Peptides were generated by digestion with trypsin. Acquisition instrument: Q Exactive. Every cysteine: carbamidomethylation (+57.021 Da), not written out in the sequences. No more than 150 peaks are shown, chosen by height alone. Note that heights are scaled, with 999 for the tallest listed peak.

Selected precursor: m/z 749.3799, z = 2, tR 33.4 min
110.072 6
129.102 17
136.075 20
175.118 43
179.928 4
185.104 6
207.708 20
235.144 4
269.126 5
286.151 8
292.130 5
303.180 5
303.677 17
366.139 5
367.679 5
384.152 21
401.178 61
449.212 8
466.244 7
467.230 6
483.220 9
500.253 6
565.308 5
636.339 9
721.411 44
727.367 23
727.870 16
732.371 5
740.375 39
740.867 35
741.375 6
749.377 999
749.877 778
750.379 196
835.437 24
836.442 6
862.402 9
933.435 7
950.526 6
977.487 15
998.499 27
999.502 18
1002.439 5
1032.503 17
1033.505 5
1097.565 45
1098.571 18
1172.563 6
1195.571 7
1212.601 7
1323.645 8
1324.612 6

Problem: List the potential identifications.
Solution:
1. (+27.99)-RTDVYAQAVYQR, probability 0.85

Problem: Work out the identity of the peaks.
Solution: 175.12 y1, 303.18 y2, 466.24 y3, 565.31 y4, 636.34 y5, 835.44 y7, 998.50 y8, 1097.57 y9, 1212.60 y10, 185.10 b1, 286.15 b2, 401.18 b3, 500.25 b4, 367.68 b6(2+), 862.40 b7, 933.44 b8, 467.23 b8(2+), 1032.50 b9, 1195.57 b10, 1323.65 b11, 449.21 y3-NH3, 269.13 b2-NH3, 384.15 b3-NH3, 483.22 b4-NH3, 740.38 prec-H2O(2+), 740.87 prec-NH3(2+), 749.38 prec(2+), 292.13 int(YQ), 136.08 Y immonium, 741.38 prec-NH3(2+) 13C, 749.88 prec(2+) 13C, 750.38 prec(2+) 13C2, 836.44 y7 13C, 999.50 y8 13C, 1033.51 b9 13C, 1098.57 y9 13C